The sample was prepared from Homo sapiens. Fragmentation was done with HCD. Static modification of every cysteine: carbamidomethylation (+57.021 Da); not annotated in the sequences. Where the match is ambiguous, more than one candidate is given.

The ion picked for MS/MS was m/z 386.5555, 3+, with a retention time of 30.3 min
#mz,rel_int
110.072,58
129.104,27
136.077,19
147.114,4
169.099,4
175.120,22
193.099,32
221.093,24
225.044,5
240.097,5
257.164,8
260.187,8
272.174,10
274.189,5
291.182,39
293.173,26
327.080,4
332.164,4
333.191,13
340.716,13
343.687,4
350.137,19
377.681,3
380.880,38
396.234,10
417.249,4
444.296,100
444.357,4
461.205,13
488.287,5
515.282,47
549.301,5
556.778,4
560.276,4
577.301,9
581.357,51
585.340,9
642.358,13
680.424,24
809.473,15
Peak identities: 175.120 is y1 | 274.189 is y2 | 444.296 is y4 | 581.357 is y5 | 291.182 is y5++ | 680.424 is y6 | 340.716 is y6++ | 809.473 is y7 | 515.282 is y9++ | 577.301 is b5 | 257.164 is y2-NH3 | 396.234 is y7-H2O++ | 169.099 is b2-NH3 | 332.164 is b3-NH3 | 461.205 is b4-NH3 | 560.276 is b5-NH3 | 377.681 is b7-NH3++ | 380.880 is precursor-NH3+++ | 193.099 is int(GY-CO) | 221.093 is int(GY) | 350.137 is int(GYE) | 110.072 is immonium H | 136.077 is immonium Y
Putative peptide: KGYEVHGIVR
ID confidence: 99%
Modified residues: none; Molecular formula: C52H84N16O14; Explained intensity: 79%; Protein: GDP-mannose 4,6 dehydratase (GMDS, O60547); Position in protein: 46-55; Precursor neutral mass: 1156.645 Da; Order not fixed by the main ion series: G2-Y3, G7-I8